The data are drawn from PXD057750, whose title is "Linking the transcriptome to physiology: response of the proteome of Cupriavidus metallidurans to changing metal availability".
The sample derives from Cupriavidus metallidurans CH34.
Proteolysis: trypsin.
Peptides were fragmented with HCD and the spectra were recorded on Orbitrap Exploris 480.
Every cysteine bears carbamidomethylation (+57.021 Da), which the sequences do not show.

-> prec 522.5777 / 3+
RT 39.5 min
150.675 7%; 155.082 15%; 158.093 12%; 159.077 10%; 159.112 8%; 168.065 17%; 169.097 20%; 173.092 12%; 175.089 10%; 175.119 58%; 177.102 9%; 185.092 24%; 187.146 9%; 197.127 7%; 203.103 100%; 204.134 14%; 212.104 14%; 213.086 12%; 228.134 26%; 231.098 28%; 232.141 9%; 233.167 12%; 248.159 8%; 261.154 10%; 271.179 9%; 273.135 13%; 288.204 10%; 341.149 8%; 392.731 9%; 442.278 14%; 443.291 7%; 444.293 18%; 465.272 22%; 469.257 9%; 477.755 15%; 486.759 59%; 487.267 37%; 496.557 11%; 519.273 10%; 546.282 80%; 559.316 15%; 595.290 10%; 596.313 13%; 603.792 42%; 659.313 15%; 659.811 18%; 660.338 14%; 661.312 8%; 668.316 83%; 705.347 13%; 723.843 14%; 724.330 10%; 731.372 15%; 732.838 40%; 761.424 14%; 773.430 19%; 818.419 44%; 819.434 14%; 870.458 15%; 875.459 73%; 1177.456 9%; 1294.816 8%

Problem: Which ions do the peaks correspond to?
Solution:
175.119,y1
288.204,y2
731.372,y6
546.282,y9²⁺
603.792,y10²⁺
668.316,y11²⁺
732.838,y12²⁺
231.098,b2
158.093,y1-NH3
271.179,y2-NH3
595.290,y10-NH3²⁺
659.313,y11-H2O²⁺
659.811,y11-NH3²⁺
724.330,y12-NH3²⁺
213.086,b2-H2O
203.103,a2

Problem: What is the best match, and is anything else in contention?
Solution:
1. TEEDGFREDAQLR (99%)

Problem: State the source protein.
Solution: Lipoprotein membrane protein (Rmet_0048, Q1LSE2), residues 52 to 64.

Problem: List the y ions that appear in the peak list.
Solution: y1, y2, y6, y9, y10, y11 and y12.